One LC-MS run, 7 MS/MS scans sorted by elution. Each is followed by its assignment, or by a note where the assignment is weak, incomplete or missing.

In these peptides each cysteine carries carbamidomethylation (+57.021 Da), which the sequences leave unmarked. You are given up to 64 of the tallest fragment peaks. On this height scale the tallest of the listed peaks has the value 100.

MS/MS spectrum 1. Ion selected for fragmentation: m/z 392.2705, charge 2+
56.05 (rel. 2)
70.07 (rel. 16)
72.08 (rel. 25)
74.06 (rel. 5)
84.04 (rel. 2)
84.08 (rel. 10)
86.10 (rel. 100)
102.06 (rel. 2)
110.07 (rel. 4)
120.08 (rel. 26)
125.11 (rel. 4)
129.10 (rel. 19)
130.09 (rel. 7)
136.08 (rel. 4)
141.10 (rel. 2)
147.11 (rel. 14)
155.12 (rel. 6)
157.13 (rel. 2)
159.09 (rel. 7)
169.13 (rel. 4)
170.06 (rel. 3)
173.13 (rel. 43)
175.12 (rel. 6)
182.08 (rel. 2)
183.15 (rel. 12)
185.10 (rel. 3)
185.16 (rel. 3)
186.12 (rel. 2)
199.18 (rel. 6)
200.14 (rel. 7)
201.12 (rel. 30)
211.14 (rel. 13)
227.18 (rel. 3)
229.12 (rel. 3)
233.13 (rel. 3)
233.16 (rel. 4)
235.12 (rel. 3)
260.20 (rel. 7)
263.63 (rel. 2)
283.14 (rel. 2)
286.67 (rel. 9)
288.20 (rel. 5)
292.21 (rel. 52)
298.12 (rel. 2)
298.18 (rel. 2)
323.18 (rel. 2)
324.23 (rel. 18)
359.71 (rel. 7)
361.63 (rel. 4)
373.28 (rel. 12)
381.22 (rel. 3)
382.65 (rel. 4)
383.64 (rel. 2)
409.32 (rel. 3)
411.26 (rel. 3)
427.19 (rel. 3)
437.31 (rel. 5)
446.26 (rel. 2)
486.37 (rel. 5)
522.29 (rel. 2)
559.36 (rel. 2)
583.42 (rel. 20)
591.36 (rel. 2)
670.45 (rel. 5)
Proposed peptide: LSPILLK (favoured, 70%); ISPILLK (outside chance, 20%)
Leucine and isoleucine cannot be told apart here.
Fragment assignments for the leading candidate:
56.05 (rel. 2) (?)
70.07 (rel. 16) (imm. P)
72.08 (rel. 25) (?)
74.06 (rel. 5) (?)
84.04 (rel. 2) (?)
84.08 (rel. 10) (imm. K-NH3)
86.10 (rel. 100) (imm. L/I)
102.06 (rel. 2) (?)
110.07 (rel. 4) (?)
120.08 (rel. 26) (?)
125.11 (rel. 4) (?)
129.10 (rel. 19) (y_1-H2O)
130.09 (rel. 7) (y_1-NH3)
136.08 (rel. 4) (?)
141.10 (rel. 2) (?)
147.11 (rel. 14) (y_1)
155.12 (rel. 6) (?)
157.13 (rel. 2) (?)
159.09 (rel. 7) (?)
169.13 (rel. 4) (?)
170.06 (rel. 3) (?)
173.13 (rel. 43) (a_2)
175.12 (rel. 6) (?)
182.08 (rel. 2) (?)
183.15 (rel. 12) (PI-CO internal)
185.10 (rel. 3) (?)
185.16 (rel. 3) (?)
186.12 (rel. 2) (?)
199.18 (rel. 6) (IL-CO internal)
200.14 (rel. 7) (?)
201.12 (rel. 30) (b_2)
211.14 (rel. 13) (PI internal)
227.18 (rel. 3) (IL internal)
229.12 (rel. 3) (?)
233.13 (rel. 3) (?)
233.16 (rel. 4) (?)
235.12 (rel. 3) (?)
260.20 (rel. 7) (y_2)
263.63 (rel. 2) (?)
283.14 (rel. 2) (?)
286.67 (rel. 9) (?)
288.20 (rel. 5) (?)
292.21 (rel. 52) (y_5^2)
298.12 (rel. 2) (?)
298.18 (rel. 2) (?)
323.18 (rel. 2) (?)
324.23 (rel. 18) (PIL internal)
359.71 (rel. 7) (?)
361.63 (rel. 4) (?)
373.28 (rel. 12) (y_3)
381.22 (rel. 3) (?)
382.65 (rel. 4) (?)
383.64 (rel. 2) (?)
409.32 (rel. 3) (?)
411.26 (rel. 3) (b_4)
427.19 (rel. 3) (?)
437.31 (rel. 5) (PILL internal)
446.26 (rel. 2) (?)
486.37 (rel. 5) (y_4)
522.29 (rel. 2) (?)
559.36 (rel. 2) (?)
583.42 (rel. 20) (y_5)
591.36 (rel. 2) (?)
670.45 (rel. 5) (y_6)

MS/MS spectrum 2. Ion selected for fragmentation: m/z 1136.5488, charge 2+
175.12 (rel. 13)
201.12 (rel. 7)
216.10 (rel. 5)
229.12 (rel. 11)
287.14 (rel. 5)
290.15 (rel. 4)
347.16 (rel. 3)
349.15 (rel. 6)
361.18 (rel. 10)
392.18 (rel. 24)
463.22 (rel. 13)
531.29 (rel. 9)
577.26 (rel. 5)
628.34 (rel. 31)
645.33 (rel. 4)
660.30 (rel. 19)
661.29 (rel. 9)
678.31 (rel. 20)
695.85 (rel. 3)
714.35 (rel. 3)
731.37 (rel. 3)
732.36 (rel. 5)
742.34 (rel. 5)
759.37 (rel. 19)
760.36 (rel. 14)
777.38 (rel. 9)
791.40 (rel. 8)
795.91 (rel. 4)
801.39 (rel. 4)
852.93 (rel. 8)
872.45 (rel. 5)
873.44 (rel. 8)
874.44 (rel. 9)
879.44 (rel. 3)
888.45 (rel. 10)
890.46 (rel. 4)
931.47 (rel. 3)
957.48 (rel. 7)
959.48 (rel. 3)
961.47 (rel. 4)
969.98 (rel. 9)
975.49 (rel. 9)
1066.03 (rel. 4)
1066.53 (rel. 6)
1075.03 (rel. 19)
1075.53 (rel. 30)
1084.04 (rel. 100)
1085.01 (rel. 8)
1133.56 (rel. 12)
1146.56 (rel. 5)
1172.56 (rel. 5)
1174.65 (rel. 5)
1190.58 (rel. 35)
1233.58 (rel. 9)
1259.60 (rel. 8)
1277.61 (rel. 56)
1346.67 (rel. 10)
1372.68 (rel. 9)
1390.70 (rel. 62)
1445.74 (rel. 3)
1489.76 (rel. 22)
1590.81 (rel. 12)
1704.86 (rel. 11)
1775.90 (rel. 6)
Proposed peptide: unidentified

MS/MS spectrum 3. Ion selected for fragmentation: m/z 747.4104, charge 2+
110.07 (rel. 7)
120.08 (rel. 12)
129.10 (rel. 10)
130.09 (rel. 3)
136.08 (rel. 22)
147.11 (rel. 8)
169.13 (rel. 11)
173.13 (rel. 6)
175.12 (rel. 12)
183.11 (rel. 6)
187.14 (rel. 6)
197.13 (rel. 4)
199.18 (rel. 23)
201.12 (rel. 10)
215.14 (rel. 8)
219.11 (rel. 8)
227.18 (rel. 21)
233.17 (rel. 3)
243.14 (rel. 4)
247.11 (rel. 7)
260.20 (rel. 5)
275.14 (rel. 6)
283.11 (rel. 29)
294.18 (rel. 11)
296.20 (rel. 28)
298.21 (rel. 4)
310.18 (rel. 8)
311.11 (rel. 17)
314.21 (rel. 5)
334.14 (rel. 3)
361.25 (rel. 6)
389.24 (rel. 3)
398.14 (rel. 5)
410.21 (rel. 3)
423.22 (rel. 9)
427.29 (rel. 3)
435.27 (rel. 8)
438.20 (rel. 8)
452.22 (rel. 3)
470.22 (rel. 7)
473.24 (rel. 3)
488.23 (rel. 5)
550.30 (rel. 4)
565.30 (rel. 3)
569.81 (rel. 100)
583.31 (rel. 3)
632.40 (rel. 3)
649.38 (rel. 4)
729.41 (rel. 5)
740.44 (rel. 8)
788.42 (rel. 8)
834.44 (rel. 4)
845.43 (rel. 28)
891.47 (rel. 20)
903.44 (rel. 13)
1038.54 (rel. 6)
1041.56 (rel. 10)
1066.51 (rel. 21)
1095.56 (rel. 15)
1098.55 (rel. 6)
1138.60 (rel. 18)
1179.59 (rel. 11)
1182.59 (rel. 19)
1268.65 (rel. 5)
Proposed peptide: ILEPPVPTLCAQR (favoured, 75%); anything else (outside chance, 25%)
Fragment assignments:
110.07 (rel. 7) (?)
120.08 (rel. 12) (?)
129.10 (rel. 10) (?)
130.09 (rel. 3) (?)
136.08 (rel. 22) (?)
147.11 (rel. 8) (?)
169.13 (rel. 11) (?)
173.13 (rel. 6) (?)
175.12 (rel. 12) (y_1)
183.11 (rel. 6) (?)
187.14 (rel. 6) (?)
197.13 (rel. 4) (?)
199.18 (rel. 23) (a_2)
201.12 (rel. 10) (?)
215.14 (rel. 8) (?)
219.11 (rel. 8) (?)
227.18 (rel. 21) (b_2)
233.17 (rel. 3) (?)
243.14 (rel. 4) (?)
247.11 (rel. 7) (?)
260.20 (rel. 5) (?)
275.14 (rel. 6) (?)
283.11 (rel. 29) (?)
294.18 (rel. 11) (PPV internal)
296.20 (rel. 28) (?)
298.21 (rel. 4) (?)
310.18 (rel. 8) (?)
311.11 (rel. 17) (?)
314.21 (rel. 5) (?)
334.14 (rel. 3) (?)
361.25 (rel. 6) (?)
389.24 (rel. 3) (?)
398.14 (rel. 5) (?)
410.21 (rel. 3) (?)
423.22 (rel. 9) (y_7^2)
427.29 (rel. 3) (?)
435.27 (rel. 8) (?)
438.20 (rel. 8) (?)
452.22 (rel. 3) (?)
470.22 (rel. 7) (?)
473.24 (rel. 3) (?)
488.23 (rel. 5) (?)
550.30 (rel. 4) (?)
565.30 (rel. 3) (?)
569.81 (rel. 100) (y_10^2)
583.31 (rel. 3) (?)
632.40 (rel. 3) (?)
649.38 (rel. 4) (?)
729.41 (rel. 5) (?)
740.44 (rel. 8) (?)
788.42 (rel. 8) (?)
834.44 (rel. 4) (?)
845.43 (rel. 28) (y_7)
891.47 (rel. 20) (?)
903.44 (rel. 13) (?)
1038.54 (rel. 6) (?)
1041.56 (rel. 10) (y_9)
1066.51 (rel. 21) (?)
1095.56 (rel. 15) (?)
1098.55 (rel. 6) (?)
1138.60 (rel. 18) (y_10)
1179.59 (rel. 11) (?)
1182.59 (rel. 19) (?)
1268.65 (rel. 5) (?)
Probably co-isolated: VTILYDGENVELK, charge 2, m/z 746.90; its peaks: y_1 147.11, b_2 201.12, y_2 260.20, b_3 314.21, y_3 389.24, b_4 427.29, y_7 788.42, y_8 903.44, y_9 1066.51, y_10 1179.59

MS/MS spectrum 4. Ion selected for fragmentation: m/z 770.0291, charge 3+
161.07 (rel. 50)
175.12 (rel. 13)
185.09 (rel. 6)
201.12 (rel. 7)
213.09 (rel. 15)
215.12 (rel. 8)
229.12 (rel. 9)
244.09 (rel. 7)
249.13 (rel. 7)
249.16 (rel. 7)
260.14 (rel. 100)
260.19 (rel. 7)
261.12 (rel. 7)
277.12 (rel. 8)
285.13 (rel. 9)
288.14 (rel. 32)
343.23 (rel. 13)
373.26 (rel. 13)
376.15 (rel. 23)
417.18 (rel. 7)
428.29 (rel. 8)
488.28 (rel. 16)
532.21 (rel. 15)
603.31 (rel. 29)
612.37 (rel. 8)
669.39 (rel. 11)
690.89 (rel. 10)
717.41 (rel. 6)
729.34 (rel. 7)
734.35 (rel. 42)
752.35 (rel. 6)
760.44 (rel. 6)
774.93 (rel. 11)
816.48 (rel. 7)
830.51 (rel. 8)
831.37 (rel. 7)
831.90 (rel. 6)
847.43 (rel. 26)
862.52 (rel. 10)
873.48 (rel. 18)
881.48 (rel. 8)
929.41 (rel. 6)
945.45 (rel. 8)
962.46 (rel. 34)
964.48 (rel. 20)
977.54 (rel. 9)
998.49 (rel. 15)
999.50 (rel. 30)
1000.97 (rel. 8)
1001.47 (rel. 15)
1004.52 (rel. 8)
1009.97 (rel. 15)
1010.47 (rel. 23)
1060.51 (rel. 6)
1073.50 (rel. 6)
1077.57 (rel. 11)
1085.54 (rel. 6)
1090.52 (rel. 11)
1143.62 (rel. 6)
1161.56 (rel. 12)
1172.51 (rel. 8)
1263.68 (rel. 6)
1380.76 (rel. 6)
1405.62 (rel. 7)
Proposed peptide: unassigned

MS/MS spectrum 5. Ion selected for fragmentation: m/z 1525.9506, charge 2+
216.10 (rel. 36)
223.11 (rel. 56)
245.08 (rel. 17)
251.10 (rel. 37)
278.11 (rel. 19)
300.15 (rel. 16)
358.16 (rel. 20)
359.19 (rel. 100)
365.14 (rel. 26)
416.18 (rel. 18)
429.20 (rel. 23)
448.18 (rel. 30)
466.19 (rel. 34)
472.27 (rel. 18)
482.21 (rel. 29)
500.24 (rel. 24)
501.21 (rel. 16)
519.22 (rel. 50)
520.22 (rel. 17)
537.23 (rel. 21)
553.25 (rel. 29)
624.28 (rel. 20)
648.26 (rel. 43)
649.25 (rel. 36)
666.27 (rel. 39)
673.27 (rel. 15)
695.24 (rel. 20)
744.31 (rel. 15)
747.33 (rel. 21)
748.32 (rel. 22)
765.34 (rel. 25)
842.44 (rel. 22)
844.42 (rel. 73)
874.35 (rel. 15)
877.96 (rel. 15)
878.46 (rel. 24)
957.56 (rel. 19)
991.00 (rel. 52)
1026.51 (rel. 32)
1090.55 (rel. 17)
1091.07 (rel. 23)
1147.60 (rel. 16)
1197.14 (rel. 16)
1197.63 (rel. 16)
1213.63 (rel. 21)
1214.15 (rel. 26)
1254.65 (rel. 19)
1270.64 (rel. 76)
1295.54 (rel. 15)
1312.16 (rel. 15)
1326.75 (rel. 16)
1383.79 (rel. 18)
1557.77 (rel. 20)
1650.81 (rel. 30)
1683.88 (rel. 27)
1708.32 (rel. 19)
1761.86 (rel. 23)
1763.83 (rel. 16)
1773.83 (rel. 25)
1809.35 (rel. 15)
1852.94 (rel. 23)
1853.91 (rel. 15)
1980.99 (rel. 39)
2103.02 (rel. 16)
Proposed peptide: unknown

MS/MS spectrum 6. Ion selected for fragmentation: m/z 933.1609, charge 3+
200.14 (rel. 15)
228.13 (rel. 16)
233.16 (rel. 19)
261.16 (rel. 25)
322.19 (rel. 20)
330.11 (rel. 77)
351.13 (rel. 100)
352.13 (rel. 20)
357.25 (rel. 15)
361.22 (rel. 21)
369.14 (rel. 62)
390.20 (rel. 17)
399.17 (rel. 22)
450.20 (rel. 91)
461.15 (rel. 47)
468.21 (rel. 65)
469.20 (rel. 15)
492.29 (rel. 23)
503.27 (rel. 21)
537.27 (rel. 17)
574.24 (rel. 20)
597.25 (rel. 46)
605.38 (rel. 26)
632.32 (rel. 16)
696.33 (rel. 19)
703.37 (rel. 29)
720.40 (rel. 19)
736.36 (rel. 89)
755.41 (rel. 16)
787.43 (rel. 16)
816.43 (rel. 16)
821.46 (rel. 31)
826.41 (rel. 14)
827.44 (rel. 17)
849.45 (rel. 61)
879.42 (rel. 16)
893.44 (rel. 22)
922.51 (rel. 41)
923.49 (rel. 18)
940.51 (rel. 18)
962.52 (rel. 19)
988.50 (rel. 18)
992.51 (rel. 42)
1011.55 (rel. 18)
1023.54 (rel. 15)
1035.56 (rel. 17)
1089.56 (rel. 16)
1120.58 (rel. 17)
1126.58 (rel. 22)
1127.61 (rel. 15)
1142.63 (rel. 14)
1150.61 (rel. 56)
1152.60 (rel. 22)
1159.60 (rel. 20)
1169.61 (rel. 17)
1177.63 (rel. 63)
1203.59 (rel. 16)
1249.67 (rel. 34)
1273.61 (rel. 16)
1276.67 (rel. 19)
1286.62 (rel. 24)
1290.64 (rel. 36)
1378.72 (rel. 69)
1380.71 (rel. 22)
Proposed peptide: IFEFINEVPTMSLVGGTILPYDSVR (probable, 90%)
Fragment assignments:
200.14 (rel. 15) (?)
228.13 (rel. 16) (?)
233.16 (rel. 19) (a_2)
261.16 (rel. 25) (b_2)
322.19 (rel. 20) (?)
330.11 (rel. 77) (?)
351.13 (rel. 100) (?)
352.13 (rel. 20) (?)
357.25 (rel. 15) (?)
361.22 (rel. 21) (y_3)
369.14 (rel. 62) (?)
390.20 (rel. 17) (b_3)
399.17 (rel. 22) (?)
450.20 (rel. 91) (?)
461.15 (rel. 47) (?)
468.21 (rel. 65) (?)
469.20 (rel. 15) (?)
492.29 (rel. 23) (?)
503.27 (rel. 21) (?)
537.27 (rel. 17) (b_4)
574.24 (rel. 20) (?)
597.25 (rel. 46) (?)
605.38 (rel. 26) (?)
632.32 (rel. 16) (?)
696.33 (rel. 19) (?)
703.37 (rel. 29) (?)
720.40 (rel. 19) (?)
736.36 (rel. 89) (y_6)
755.41 (rel. 16) (?)
787.43 (rel. 16) (?)
816.43 (rel. 16) (?)
821.46 (rel. 31) (?)
826.41 (rel. 14) (?)
827.44 (rel. 17) (?)
849.45 (rel. 61) (y_7)
879.42 (rel. 16) (?)
893.44 (rel. 22) (b_7)
922.51 (rel. 41) (?)
923.49 (rel. 18) (?)
940.51 (rel. 18) (?)
962.52 (rel. 19) (y_8)
988.50 (rel. 18) (?)
992.51 (rel. 42) (b_8)
1011.55 (rel. 18) (?)
1023.54 (rel. 15) (?)
1035.56 (rel. 17) (?)
1089.56 (rel. 16) (b_9)
1120.58 (rel. 17) (y_10)
1126.58 (rel. 22) (?)
1127.61 (rel. 15) (?)
1142.63 (rel. 14) (?)
1150.61 (rel. 56) (?)
1152.60 (rel. 22) (?)
1159.60 (rel. 20) (y_11-H2O)
1169.61 (rel. 17) (?)
1177.63 (rel. 63) (y_11)
1203.59 (rel. 16) (?)
1249.67 (rel. 34) (?)
1273.61 (rel. 16) (?)
1276.67 (rel. 19) (y_12)
1286.62 (rel. 24) (?)
1290.64 (rel. 36) (?)
1378.72 (rel. 69) (?)
1380.71 (rel. 22) (?)

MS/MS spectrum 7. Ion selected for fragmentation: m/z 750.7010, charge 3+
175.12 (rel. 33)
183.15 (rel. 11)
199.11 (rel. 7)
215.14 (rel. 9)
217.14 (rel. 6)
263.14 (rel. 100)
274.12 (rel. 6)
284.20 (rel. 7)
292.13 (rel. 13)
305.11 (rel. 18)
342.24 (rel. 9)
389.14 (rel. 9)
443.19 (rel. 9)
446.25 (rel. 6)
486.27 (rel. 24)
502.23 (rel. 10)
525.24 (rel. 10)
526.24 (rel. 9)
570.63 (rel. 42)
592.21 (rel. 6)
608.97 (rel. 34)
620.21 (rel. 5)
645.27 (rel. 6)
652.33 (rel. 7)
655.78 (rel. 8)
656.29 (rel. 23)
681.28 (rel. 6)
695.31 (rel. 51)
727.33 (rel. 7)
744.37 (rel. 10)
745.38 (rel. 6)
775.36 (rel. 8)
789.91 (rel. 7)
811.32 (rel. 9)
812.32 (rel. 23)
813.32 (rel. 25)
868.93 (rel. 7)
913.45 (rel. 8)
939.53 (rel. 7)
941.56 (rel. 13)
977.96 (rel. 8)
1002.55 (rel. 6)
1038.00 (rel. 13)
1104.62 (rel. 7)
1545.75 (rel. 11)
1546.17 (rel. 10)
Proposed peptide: no confident match

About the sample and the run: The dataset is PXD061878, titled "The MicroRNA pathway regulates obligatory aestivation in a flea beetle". Taxonomy: Psylliodes chrysocephalus. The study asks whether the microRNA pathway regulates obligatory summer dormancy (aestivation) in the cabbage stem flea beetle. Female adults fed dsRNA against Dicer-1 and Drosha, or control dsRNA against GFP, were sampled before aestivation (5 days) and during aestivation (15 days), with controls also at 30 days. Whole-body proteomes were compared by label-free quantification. Sample conditions: material: whole body, adult females (pool of 4). Proteins were digested with trypsin. MS/MS on Q Exactive, fragmentation by HCD.